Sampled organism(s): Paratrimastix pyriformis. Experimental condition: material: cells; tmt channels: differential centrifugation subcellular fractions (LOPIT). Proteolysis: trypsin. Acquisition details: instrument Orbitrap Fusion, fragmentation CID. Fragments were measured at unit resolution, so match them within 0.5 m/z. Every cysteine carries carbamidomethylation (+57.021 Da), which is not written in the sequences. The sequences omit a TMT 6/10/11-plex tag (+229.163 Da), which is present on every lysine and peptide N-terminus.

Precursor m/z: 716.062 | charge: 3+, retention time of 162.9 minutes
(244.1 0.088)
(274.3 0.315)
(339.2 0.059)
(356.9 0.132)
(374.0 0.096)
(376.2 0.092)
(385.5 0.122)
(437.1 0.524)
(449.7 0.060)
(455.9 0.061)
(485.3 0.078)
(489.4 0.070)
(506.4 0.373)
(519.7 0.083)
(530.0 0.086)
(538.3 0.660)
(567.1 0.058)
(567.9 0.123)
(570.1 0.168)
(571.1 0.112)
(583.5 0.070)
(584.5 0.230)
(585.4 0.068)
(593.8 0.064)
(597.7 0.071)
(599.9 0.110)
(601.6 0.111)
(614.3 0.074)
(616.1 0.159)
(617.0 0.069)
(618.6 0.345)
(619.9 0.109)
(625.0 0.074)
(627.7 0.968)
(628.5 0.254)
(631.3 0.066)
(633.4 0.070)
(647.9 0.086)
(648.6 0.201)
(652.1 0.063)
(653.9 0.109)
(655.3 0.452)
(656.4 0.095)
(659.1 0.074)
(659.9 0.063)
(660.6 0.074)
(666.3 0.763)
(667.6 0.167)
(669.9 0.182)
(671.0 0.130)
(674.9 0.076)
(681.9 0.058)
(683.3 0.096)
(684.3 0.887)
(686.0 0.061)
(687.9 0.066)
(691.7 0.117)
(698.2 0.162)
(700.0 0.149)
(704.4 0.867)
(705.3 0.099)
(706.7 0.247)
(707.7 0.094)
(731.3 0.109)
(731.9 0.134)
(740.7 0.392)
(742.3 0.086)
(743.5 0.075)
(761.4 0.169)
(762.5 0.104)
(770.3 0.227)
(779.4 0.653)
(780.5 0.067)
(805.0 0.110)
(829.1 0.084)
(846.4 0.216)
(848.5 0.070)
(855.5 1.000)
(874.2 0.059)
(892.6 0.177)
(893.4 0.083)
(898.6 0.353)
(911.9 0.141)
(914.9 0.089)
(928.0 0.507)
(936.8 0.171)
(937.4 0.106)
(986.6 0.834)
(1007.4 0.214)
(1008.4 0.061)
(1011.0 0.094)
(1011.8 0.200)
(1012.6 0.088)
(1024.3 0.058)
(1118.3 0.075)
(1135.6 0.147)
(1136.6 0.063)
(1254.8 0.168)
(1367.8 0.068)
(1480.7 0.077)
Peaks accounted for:
274.3: y(2) +VR
437.1: y(3) +Y
538.3: y(4) +T
666.3: y(5) +Q
779.4: y(6) +L
892.6: y(7) +I
1007.4: y(8) +D
1135.6: y(9) +Q
625.0: y(10)^2+ +L
584.5: b(4)
655.3: b(5) +A
770.3: b(6) +D
898.6: b(7) +Q
506.4: b(8)^2+ +L
1254.8: b(10) +QD
627.7: b(10)^2+
1367.8: b(11) +I
684.3: b(11)^2+
1480.7: b(12) +L
740.7: b(12)^2+
805.0: b(13)^2+ +Q
855.5: b(14)^2+ +T
937.4: b(15)^2+ +Y
986.6: b(16)^2+ +V
761.4: y(6)-H2O
731.9: b(12)-H2O^2+
846.4: b(14)-H2O^2+
928.0: b(15)-H2O^2+
585.4: b(4) M+1
656.4: b(5) M+1
762.5: y(6)-H2O M+1
780.5: y(6) M+1
893.4: y(7) M+1
1008.4: y(8) M+1
1136.6: y(9) M+1
Potential peptides: {"GSPLADQLQDILQTYVR": 0.99}
PTMs: only the fixed ones; Molecular formula: C92[13C]4H157N24[15N]O30; Theoretical neutral mass: 2145.1633 Da; Share of listed intensity explained: 60%; Protein: TBC1 domain family member 14 (PAPYR_9298, A0ABQ8U8R5); Position in protein: 161-177; Protein's organism: Paratrimastix pyriformis